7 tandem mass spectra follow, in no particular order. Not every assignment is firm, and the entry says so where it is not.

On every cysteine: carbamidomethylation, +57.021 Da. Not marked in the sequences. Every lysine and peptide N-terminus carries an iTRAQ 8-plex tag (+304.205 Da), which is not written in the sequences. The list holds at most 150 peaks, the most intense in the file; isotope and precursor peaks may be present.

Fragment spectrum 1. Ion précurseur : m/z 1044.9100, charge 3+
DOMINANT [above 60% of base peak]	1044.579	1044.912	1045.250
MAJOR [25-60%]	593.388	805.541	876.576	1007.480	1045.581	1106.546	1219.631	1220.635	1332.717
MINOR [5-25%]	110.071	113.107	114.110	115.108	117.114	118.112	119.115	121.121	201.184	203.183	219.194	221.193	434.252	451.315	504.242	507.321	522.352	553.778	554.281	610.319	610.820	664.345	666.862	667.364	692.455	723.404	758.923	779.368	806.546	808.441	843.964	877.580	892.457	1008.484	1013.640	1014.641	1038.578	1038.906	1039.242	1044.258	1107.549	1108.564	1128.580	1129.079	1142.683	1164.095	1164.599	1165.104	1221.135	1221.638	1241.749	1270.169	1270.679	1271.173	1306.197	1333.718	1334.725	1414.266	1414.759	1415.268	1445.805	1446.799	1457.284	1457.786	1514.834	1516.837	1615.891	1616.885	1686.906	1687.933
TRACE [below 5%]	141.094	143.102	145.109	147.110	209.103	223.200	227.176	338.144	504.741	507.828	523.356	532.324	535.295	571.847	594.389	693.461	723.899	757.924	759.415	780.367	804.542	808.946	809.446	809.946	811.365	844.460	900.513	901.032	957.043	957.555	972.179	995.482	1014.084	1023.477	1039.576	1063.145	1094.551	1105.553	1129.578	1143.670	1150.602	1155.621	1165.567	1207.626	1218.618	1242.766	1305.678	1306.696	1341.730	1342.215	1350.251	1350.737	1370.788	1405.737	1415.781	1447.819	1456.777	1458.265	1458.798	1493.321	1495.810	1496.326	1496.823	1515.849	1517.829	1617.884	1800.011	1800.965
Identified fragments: 451.315: y1, 522.352: y2, 593.388: y3, 692.455: y4, 805.541: y5, 876.576: y6, 1013.640: y7, 507.321: y7^2+, 1142.683: y8, 571.847: y8^2+, 1241.749: y9, 1370.788: y10, 1514.834: y12, 757.924: y12^2+, 1615.891: y13, 808.441: y13^2+, 1686.906: y14, 843.964: y14^2+, 1800.011: y15, 900.513: y15^2+, 957.043: y16^2+, 434.252: b1, 535.295: b2, 664.345: b3, 779.368: b4, 892.457: b5, 1007.480: b6, 1106.546: b7, 1219.631: b8, 1332.717: b9, 1445.805: b10, 1516.837: b11, 1128.580: b18^2+, 1164.095: b19^2+, 1270.169: b21^2+, 1305.678: b22^2+, 1038.578: p-H2O^3+, 1044.579: p^3+, 209.103: int HA, 227.176: int II, 338.144: int Q(+0.98)HA, 110.071: immonium H, 113.107: reporter ion, 114.110: reporter ion, 115.108: reporter ion, 117.114: reporter ion, 118.112: reporter ion, 119.115: reporter ion, 121.121: reporter ion, 523.356: y2 iso1, 594.389: y3 iso1, 693.461: y4 iso1, 780.367: b4 iso1, 806.546: y5 iso1, 808.946: y13^2+ iso1, 809.446: y13^2+ iso2, 809.946: y13^2+ iso3, 844.460: y14^2+ iso1, 877.580: y6 iso1, 1008.484: b6 iso1, 1014.641: y7 iso1, 1038.906: p-H2O^3+ iso1, 1039.242: p-H2O^3+ iso2, 1039.576: p-H2O^3+ iso3, 1044.912: p^3+ iso1, 1045.250: p^3+ iso2, 1045.581: p^3+ iso3, 1107.549: b7 iso1, 1129.079: b18^2+ iso1, 1129.578: b18^2+ iso2, 1164.599: b19^2+ iso1, 1165.104: b19^2+ iso2, 1220.635: b8 iso1, 1221.638: b8 iso2, 1270.679: b21^2+ iso1, 1271.173: b21^2+ iso2, 1333.718: b9 iso1, 1334.725: b9 iso2, 1446.799: b10 iso1, 1515.849: y12 iso1, 1517.829: b11 iso1, 1616.885: y13 iso1, 1617.884: y13 iso2
Assignment: ETEDLDVIIIATGSEVQ(+0.98)HALVAAK selected as M+1, 90%
Modifications: deamidation on Q17; Calculated mass: 3130.7223 Da; Intensity explained: 76%; Bonds covered: 22 of 23

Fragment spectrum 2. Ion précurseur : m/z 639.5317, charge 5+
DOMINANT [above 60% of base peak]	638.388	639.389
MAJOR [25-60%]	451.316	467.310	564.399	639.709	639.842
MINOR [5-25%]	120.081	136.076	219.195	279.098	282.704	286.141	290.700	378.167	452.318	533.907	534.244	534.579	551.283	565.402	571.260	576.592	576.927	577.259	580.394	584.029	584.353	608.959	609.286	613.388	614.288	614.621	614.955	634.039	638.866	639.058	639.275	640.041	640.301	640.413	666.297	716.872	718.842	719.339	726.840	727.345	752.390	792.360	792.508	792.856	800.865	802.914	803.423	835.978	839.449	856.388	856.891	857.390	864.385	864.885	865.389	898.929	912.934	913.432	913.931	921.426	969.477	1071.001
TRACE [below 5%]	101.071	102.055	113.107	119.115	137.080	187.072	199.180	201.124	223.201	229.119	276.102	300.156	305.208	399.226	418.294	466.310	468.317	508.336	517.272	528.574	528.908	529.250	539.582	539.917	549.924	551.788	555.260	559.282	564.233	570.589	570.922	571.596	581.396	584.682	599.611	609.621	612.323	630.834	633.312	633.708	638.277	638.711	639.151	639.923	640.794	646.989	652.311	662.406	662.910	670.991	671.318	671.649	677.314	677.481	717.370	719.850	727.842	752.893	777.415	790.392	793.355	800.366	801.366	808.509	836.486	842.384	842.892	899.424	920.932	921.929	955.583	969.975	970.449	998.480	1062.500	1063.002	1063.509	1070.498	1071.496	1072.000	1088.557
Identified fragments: 451.316: y1, 564.399: y2, 282.704: y2^2+, 677.481: y3, 792.508: y4, 955.583: y5, 551.283: b7^2+, 718.842: b10^2+, 800.366: b11^2+, 864.385: b12^2+, 920.932: b13^2+, 1070.498: b16^2+, 652.311: b9-H2O^2+, 286.141: int GEV, 300.156: int GIE, 378.167: int VYD, 101.071: immonium Q, 102.055: immonium E, 136.076: immonium Y, 113.107: reporter ion, 119.115: reporter ion, 137.080: immonium Y iso1, 452.318: y1 iso1, 551.788: b7^2+ iso1, 565.402: y2 iso1, 719.339: b10^2+ iso1, 800.865: b11^2+ iso1, 801.366: b11^2+ iso2, 864.885: b12^2+ iso1, 865.389: b12^2+ iso2, 1071.001: b16^2+ iso1, 1071.496: b16^2+ iso2, 1072.000: b16^2+ iso3
Assignment: M(+15.99)VHNGIEYGDM(+31.99)QLIGEVYDILK, 85%; or other, 15%
Modifications: oxidation on M1 and dioxidation on M11; Calculated mass: 3192.6296 Da; Mass error: -2.4 ppm; Intensity explained: 23%; Bonds covered: 11 of 21

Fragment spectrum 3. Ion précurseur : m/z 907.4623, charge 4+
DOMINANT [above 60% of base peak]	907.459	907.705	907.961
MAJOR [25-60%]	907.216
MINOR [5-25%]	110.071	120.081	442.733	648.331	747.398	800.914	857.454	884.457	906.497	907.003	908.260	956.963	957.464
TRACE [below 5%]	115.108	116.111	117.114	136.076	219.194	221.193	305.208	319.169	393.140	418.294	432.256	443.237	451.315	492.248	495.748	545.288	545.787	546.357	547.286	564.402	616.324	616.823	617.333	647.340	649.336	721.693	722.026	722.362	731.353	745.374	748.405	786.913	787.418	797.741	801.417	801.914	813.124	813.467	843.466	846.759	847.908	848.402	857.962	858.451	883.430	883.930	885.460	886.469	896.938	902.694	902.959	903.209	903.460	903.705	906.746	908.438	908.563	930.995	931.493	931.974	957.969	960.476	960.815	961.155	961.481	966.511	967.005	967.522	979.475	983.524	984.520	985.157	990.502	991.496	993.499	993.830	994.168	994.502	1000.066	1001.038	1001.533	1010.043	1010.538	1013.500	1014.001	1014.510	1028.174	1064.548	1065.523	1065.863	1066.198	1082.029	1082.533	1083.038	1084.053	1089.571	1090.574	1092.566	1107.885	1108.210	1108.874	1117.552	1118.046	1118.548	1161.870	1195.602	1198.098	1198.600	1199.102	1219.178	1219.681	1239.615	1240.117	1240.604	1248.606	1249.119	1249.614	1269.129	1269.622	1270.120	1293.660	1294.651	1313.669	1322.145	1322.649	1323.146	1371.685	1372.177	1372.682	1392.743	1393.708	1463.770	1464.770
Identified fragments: 319.169: y3, 432.256: y4, 547.286: y5, 648.331: y6, 747.398: y7, 884.457: y8, 442.733: y8^2+, 983.524: y9, 616.324: y11^2+, 847.908: y15^2+, 883.430: y16^2+, 956.963: y17^2+, 1013.500: y18^2+, 1082.029: y19^2+, 721.693: y19^3+, 1117.552: y20^2+, 745.374: y20^3+, 1195.602: y22^2+, 1269.129: y23^2+, 418.294: b1, 546.357: b2, 990.502: b6, 1089.571: b7, 1293.660: b9, 1392.743: b10, 1463.770: b11, 800.914: b12^2+, 857.454: b13^2+, 930.995: b14^2+, 966.511: b15^2+, 1010.043: b16^2+, 1198.098: b19^2+, 1248.606: b20^2+, 1322.145: b21^2+, 1371.685: b22^2+, 960.476: b23^3+, 993.499: b24^3+, 1065.523: b26^3+, 843.466: b5-H2O, 1239.615: b20-H2O^2+, 902.694: p-H2O^4+, 902.959: p-NH3^4+, 110.071: immonium H, 115.108: reporter ion, 116.111: reporter ion, 117.114: reporter ion, 443.237: y8^2+ iso1, 616.823: y11^2+ iso1, 649.336: y6 iso1, 722.026: y19^3+ iso1, 722.362: y19^3+ iso2, 748.405: y7 iso1, 801.417: b12^2+ iso1, 801.914: b12^2+ iso2, 848.402: y15^2+ iso1, 857.962: b13^2+ iso1, 883.930: y16^2+ iso1, 885.460: y8 iso1, 886.469: y8 iso2, 903.209: p-NH3^4+ iso1, 903.460: p-NH3^4+ iso2, 903.705: p-NH3^4+ iso3, 931.493: b14^2+ iso1, 957.464: y17^2+ iso1, 957.969: y17^2+ iso2, 960.815: b23^3+ iso1, 961.155: b23^3+ iso2, 961.481: b23^3+ iso3, 967.005: b15^2+ iso1, 984.520: y9 iso1, 993.830: b24^3+ iso1, 994.168: b24^3+ iso2, 994.502: b24^3+ iso3, 1010.538: b16^2+ iso1, 1014.001: y18^2+ iso1, 1014.510: y18^2+ iso2, 1065.863: b26^3+ iso1, 1066.198: b26^3+ iso2, 1082.533: y19^2+ iso1, 1083.038: y19^2+ iso2, 1090.574: b7 iso1, 1118.046: y20^2+ iso1, 1118.548: y20^2+ iso2, 1198.600: b19^2+ iso1, 1199.102: b19^2+ iso2, 1240.117: b20-H2O^2+ iso1, 1269.622: y23^2+ iso1, 1270.120: y23^2+ iso2, 1322.649: b21^2+ iso1, 1323.146: b21^2+ iso2, 1372.177: b22^2+ iso1, 1372.682: b22^2+ iso2, 1464.770: b11 iso1
Assignment: LQEGEEVFGVAHLFASFNDTFVHVTDLSGR selected as M+1, 99%
Modifications: only the fixed ones; Calculated mass: 3624.8156 Da; Intensity explained: 38%; Bonds covered: 22 of 29

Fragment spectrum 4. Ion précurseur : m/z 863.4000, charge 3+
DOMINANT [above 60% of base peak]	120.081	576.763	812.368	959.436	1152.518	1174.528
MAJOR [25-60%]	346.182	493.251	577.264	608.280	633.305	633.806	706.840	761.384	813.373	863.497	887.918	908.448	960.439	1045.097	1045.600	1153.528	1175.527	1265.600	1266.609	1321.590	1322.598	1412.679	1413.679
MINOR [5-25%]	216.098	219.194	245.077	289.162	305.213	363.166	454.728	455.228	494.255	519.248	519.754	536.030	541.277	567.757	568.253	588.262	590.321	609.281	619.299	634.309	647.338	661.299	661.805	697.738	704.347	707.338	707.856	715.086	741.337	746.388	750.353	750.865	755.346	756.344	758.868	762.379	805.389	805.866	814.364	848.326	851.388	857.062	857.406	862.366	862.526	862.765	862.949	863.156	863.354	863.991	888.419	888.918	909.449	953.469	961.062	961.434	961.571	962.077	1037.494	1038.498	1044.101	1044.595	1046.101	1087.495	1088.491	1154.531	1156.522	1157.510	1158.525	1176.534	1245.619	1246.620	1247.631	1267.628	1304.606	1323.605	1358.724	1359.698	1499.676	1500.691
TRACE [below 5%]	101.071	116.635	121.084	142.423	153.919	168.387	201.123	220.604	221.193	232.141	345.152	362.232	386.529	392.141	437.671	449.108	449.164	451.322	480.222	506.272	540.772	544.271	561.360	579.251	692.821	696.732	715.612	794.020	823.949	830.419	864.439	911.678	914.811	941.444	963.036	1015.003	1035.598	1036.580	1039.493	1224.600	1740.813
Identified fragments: 232.141: y2, 289.162: y3, 346.182: y4, 493.251: y5, 608.280: y6, 755.346: y7, 812.368: y8, 959.436: y9, 480.222: y9^2+, 1087.495: y10, 1174.528: y11, 1321.590: y12, 661.299: y12^2+, 362.232: b1, 590.321: b5, 647.338: b6, 761.384: b8, 908.448: b9, 1037.494: b10, 1152.518: b11, 1265.600: b12, 1412.679: b13, 1156.522: y11-H2O, 1157.510: y11-NH3, 579.251: y11-NH3^2+, 857.062: p-NH3^3+, 216.098: int SQ, 245.077: int ED, 363.166: int FSQ, 449.164: int GFED, 101.071: immonium Q, 305.213: cleaved tag, 494.255: y5 iso1, 609.281: y6 iso1, 661.805: y12^2+ iso1, 756.344: y7 iso1, 813.373: y8 iso1, 909.449: b9 iso1, 960.439: y9 iso1, 961.434: y9 iso2, 1038.498: b10 iso1, 1039.493: b10 iso2, 1088.491: y10 iso1, 1153.528: b11 iso1, 1154.531: b11 iso2, 1175.527: y11 iso1, 1176.534: y11 iso2, 1266.609: b12 iso1, 1322.598: y12 iso1, 1323.605: y12 iso2, 1413.679: b13 iso1
Assignment: GGGGGGGGFEDLFSQFGFDFGGGR selected as M+2, 99%
Modifications: only the fixed ones; Calculated mass: 2585.1878 Da; Intensity explained: 50%; Bonds covered: 18 of 23

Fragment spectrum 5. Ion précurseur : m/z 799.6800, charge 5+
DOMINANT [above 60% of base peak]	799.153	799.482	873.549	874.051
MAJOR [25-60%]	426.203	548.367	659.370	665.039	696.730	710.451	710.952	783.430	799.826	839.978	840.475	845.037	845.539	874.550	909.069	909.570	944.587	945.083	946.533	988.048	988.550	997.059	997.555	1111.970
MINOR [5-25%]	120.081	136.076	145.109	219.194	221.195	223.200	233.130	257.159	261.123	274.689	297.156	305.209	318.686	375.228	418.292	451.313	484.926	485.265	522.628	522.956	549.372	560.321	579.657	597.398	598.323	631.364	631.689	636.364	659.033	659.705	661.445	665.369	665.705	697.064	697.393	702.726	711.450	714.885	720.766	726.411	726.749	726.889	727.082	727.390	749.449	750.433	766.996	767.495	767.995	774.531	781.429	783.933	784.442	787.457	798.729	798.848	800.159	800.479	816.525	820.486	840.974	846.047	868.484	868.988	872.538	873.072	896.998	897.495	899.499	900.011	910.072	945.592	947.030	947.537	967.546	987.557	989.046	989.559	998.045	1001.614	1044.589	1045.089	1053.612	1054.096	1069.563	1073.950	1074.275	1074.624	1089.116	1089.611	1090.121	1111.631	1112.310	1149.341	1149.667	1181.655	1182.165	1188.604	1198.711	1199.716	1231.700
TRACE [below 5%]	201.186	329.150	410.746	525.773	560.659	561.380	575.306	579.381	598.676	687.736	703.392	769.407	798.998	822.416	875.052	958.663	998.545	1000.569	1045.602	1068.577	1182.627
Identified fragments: 451.313: y1, 548.367: y2, 274.689: y2^2+, 661.445: y3, 774.531: y4, 958.663: y6, 710.451: y10^2+, 766.996: y11^2+, 816.525: y12^2+, 845.037: y13^2+, 873.549: y14^2+, 909.069: y15^2+, 944.587: y16^2+, 726.889: b7^2+, 783.430: b8^2+, 839.978: b9^2+, 868.484: b10^2+, 896.998: b11^2+, 946.533: b12^2+, 997.059: b13^2+, 1053.612: b14^2+, 1089.116: b15^2+, 1181.655: b18^2+, 1073.950: b26^3+, 1111.631: b27^3+, 1149.341: b28^3+, 988.048: b13-H2O^2+, 1044.589: b14-H2O^2+, 549.372: y2 iso1, 710.952: y10^2+ iso1, 711.450: y10^2+ iso2, 727.390: b7^2+ iso1, 767.495: y11^2+ iso1, 767.995: y11^2+ iso2, 783.933: b8^2+ iso1, 840.475: b9^2+ iso1, 840.974: b9^2+ iso2, 845.539: y13^2+ iso1, 846.047: y13^2+ iso2, 868.988: b10^2+ iso1, 874.051: y14^2+ iso1, 874.550: y14^2+ iso2, 875.052: y14^2+ iso3, 897.495: b11^2+ iso1, 909.570: y15^2+ iso1, 910.072: y15^2+ iso2, 945.083: y16^2+ iso1, 945.592: y16^2+ iso2, 947.030: b12^2+ iso1, 947.537: b12^2+ iso2, 988.550: b13-H2O^2+ iso1, 989.046: b13-H2O^2+ iso2, 997.555: b13^2+ iso1, 1045.089: b14-H2O^2+ iso1, 1074.275: b26^3+ iso1, 1089.611: b15^2+ iso1, 1090.121: b15^2+ iso2, 1111.970: b27^3+ iso1, 1112.310: b27^3+ iso2, 1149.667: b28^3+ iso1, 1182.165: b18^2+ iso1
Assignment: N(+0.98)DEELNKLLGGVTIAAGGVLPNIHAILLPK selected as M+1, 85%; or other, 15%
Modifications: deamidation on N1; Calculated mass: 3992.3442 Da; Intensity explained: 57%; Bonds covered: 19 of 29

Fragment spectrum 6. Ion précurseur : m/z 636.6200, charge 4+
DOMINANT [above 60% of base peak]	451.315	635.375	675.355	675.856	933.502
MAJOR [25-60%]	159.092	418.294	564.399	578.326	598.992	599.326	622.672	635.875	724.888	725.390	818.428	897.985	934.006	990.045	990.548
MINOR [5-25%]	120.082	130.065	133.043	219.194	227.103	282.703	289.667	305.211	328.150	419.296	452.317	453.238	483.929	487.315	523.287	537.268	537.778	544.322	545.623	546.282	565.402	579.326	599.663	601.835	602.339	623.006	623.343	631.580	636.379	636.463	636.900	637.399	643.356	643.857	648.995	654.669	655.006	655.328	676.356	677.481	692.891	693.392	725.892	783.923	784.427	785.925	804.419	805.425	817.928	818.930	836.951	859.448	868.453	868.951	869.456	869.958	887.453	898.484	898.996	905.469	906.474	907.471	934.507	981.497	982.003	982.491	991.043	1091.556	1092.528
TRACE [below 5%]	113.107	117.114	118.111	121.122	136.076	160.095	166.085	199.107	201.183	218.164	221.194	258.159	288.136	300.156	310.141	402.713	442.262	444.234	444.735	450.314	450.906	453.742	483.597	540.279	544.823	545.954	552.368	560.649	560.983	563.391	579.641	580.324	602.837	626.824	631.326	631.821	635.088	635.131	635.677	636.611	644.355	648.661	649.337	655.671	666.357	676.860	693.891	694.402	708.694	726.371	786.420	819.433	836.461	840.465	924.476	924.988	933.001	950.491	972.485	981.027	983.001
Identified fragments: 451.315: y1, 564.399: y2, 282.703: y2^2+, 677.481: y3, 442.262: b1, 783.923: b11^2+, 840.465: b12^2+, 560.649: b12^3+, 897.985: b13^2+, 598.992: b13^3+, 933.502: b14^2+, 622.672: b14^3+, 990.045: b15^2+, 666.357: y9-H2O^2+, 981.027: b15-H2O^2+, 300.156: int LDA, 305.211: cleaved tag, 113.107: reporter ion, 117.114: reporter ion, 118.111: reporter ion, 121.122: reporter ion, 452.317: y1 iso1, 560.983: b12^3+ iso1, 565.402: y2 iso1, 599.326: b13^3+ iso1, 599.663: b13^3+ iso2, 623.006: b14^3+ iso1, 623.343: b14^3+ iso2, 784.427: b11^2+ iso1, 898.484: b13^2+ iso1, 934.006: b14^2+ iso1, 934.507: b14^2+ iso2, 990.548: b15^2+ iso1, 991.043: b15^2+ iso2
Assignment: HLQLAIRGDEELDALIK selected as M+1, 55%; or other, 45%

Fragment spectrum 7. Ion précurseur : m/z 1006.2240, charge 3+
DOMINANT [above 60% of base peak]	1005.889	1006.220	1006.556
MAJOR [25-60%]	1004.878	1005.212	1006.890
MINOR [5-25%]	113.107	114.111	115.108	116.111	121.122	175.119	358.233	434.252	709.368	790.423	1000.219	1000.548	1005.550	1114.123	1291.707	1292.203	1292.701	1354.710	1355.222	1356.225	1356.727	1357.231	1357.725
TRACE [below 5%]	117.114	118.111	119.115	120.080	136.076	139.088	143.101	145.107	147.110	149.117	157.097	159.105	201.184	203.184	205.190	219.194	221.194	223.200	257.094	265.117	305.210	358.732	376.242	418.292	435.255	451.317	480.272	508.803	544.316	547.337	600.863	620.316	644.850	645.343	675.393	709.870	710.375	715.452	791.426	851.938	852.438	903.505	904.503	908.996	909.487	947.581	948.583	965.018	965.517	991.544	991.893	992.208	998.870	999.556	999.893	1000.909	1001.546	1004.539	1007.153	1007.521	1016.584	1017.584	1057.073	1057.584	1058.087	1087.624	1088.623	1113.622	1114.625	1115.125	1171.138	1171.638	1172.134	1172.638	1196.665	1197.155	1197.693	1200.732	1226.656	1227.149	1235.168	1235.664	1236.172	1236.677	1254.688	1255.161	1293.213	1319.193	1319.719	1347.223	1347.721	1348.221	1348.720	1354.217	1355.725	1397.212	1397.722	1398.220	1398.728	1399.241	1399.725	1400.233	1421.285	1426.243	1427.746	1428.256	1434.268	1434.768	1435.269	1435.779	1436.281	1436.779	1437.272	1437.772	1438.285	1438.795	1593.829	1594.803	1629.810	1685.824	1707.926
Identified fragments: 175.119: y1, 715.452: y6, 358.233: y6^2+, 480.272: y8^2+, 644.850: y11^2+, 709.368: y12^2+, 851.938: y15^2+, 965.018: y17^2+, 1057.073: y19^2+, 1113.622: y20^2+, 1171.138: y21^2+, 1235.168: y22^2+, 1291.707: y23^2+, 434.252: b1, 547.337: b2, 675.393: b3, 790.423: b4, 903.505: b5, 1016.584: b6, 1087.624: b7, 1200.732: b8, 1421.285: b23^2+, 1399.725: y12-H2O, 1685.824: y15-NH3, 1226.656: y22-NH3^2+, 999.556: b6-NH3, 999.893: p-H2O^3+, 1005.889: p^3+, 305.210: cleaved tag, 113.107: reporter ion, 114.111: reporter ion, 115.108: reporter ion, 116.111: reporter ion, 117.114: reporter ion, 118.111: reporter ion, 119.115: reporter ion, 121.122: reporter ion, 358.732: y6^2+ iso1, 435.255: b1 iso1, 709.870: y12^2+ iso1, 710.375: y12^2+ iso2, 791.426: b4 iso1, 852.438: y15^2+ iso1, 904.503: b5 iso1, 965.517: y17^2+ iso1, 1000.219: p-H2O^3+ iso1, 1000.548: p-H2O^3+ iso2, 1006.220: p^3+ iso1, 1006.556: p^3+ iso2, 1006.890: p^3+ iso3, 1017.584: b6 iso1, 1057.584: y19^2+ iso1, 1058.087: y19^2+ iso2, 1088.623: b7 iso1, 1114.123: y20^2+ iso1, 1114.625: y20^2+ iso2, 1115.125: y20^2+ iso3, 1171.638: y21^2+ iso1, 1172.134: y21^2+ iso2, 1172.638: y21^2+ iso3, 1227.149: y22-NH3^2+ iso1, 1235.664: y22^2+ iso1, 1236.172: y22^2+ iso2, 1236.677: y22^2+ iso3, 1292.203: y23^2+ iso1, 1292.701: y23^2+ iso2, 1293.213: y23^2+ iso3
Assignment: ELQDIIAILGIDELSEEDRLTVAR selected as M+1, 99%
Modifications: only the fixed ones; Calculated mass: 3014.6442 Da; Intensity explained: 66%; Bonds covered: 14 of 23

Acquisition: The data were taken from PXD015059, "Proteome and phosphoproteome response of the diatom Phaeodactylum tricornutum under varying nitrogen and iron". Source species: Phaeodactylum tricornutum. The protein sample was treated with trypsin for digestion. Spectra were acquired on LTQ Orbitrap Velos.